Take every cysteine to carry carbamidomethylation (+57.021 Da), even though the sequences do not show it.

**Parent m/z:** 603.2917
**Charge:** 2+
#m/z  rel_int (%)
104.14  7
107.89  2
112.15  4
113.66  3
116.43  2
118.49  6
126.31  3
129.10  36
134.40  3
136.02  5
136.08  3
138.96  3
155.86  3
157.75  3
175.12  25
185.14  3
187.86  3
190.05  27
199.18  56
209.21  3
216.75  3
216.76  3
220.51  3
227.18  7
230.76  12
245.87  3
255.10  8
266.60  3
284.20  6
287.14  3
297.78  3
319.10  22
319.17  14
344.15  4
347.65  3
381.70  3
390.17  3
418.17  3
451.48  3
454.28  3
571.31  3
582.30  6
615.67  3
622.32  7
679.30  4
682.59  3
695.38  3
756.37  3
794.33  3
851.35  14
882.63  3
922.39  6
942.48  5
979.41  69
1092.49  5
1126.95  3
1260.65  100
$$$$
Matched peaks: y1 = 175.12 | y6 = 679.30 | y7 = 794.33 | y8 = 851.35 | y9 = 922.39 | y10 = 979.41 | y11 = 1092.49 | b2 = 227.18 | b3 = 284.20 | a2 = 199.18
Proposed peptides: {"LLGAGDNSTSDR": "99%"}
Modifications: none | Chemical formula: C47H80N16O21 | Calculated mass: 1204.5684 Da | Cleavages seen: 7 of 11 | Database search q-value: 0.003 | Protein match: Coiled-coil domain-containing protein 9 (Ccdc9, Q8VC31) | Organism: Mus musculus

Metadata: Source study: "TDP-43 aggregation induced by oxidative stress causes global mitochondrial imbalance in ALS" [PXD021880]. Organism(s): Mus musculus. Protease: trypsin. The mass spectrometer was Q Exactive HF. These are deconvoluted peaks, so an ion of higher charge, the precursor included, can appear at its 1+ m/z.